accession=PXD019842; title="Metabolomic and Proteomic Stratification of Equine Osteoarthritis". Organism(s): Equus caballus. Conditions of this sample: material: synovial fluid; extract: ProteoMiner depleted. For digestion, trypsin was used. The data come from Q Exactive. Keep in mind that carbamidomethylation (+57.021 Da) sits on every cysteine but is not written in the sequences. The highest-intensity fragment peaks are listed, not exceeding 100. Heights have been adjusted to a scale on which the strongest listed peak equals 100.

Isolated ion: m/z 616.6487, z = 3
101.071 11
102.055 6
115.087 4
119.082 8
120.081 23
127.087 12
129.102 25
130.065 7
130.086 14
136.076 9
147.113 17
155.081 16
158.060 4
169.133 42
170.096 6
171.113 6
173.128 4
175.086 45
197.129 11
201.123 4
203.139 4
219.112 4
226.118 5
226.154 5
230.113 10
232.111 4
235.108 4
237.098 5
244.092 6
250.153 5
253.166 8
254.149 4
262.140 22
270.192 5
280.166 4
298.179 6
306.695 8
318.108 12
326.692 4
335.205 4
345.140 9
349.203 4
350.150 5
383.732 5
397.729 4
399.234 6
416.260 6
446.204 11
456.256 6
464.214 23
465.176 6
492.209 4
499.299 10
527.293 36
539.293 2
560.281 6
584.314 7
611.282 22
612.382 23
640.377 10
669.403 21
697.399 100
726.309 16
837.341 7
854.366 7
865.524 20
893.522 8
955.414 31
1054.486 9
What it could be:
- LREQLGPVTQDFW[Oxidation]DK | probable, 90%
Molecular formula: C83H126N22O26 | Cleavages seen: 13 of 14 | From protein: Apolipoprotein A-I (APOA1, A0A9L0RR06) | Location: 83-97 | Taxon: Equus caballus | Order taken from the database: L1-R2
Peak assignments: 147.113 is y1, 262.140 is y2, 464.214 is y3, 611.282 is y4, 726.309 is y5, 854.366 is y6, 955.414 is y7, 1054.486 is y8, 270.192 is b2, 399.234 is b3, 527.293 is b4, 640.377 is b5, 697.399 is b6, 349.203 is b6++, 397.729 is b7++, 893.522 is b8, 129.102 is y1-H2O, 130.086 is y1-NH3, 446.204 is y3-H2O, 837.341 is y6-NH3, 253.166 is b2-NH3, 127.087 is b2-NH3++, 499.299 is a4, 612.382 is a5, 669.403 is a6, 865.524 is a8, 155.081 is int GP, 169.133 is int PV-CO, 171.113 is int LG, 173.128 is int VT-CO, 197.129 is int PV, 201.123 is int VT, 230.113 is int TQ, 244.092 is int QD, 254.149 is int GPV, 280.166 is int PVT-H2O, 298.179 is int PVT, 318.108 is int W[Oxidation]D, 345.140 is int TQD, 350.150 is int FW[Oxidation], 465.176 is int DFW[Oxidation], 492.209 is int TQDF, 101.071 is Imm-Q, 102.055 is Imm-E, 120.081 is Imm-F